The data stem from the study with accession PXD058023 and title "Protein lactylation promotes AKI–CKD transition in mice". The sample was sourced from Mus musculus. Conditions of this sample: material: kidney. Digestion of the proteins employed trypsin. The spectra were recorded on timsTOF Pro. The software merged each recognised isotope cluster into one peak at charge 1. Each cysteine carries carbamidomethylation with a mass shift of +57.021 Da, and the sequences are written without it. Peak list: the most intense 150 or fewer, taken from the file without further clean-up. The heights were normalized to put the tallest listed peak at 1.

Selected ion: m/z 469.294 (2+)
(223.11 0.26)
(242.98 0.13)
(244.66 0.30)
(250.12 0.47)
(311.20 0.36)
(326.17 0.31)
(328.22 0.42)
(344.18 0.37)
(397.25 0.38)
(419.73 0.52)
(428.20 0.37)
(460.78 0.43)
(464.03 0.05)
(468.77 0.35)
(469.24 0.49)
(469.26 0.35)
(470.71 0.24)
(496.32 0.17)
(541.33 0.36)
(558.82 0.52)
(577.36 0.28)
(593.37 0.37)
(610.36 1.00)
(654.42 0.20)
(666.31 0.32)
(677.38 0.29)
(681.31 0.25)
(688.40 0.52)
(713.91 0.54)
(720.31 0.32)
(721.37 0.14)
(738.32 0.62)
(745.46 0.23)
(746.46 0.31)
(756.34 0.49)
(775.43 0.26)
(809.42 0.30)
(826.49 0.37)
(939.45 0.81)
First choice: LK[+86.0368]NVIHK
How sure: 85%
Mods: hydroxyisobutyrylation on K2 | Chemical formula: C43H76N12O11 | Intensity explained: 23% | Bonds covered: 4 of 6 | Protein: Eukaryotic translation initiation factor 3 subunit B (Eif3b, Q8JZQ9) | Residues: 192-198 | Organism: Mus musculus | Order not fixed by the main ion series: L1-K2, H6-K7
Matched peaks: [(311.20, "b2-NH3"), (328.22, "b2"), (397.25, "y3"), (460.78, "precursor-NH3^2"), (496.32, "y4"), (541.33, "b4"), (610.36, "y5"), (654.42, "b5")]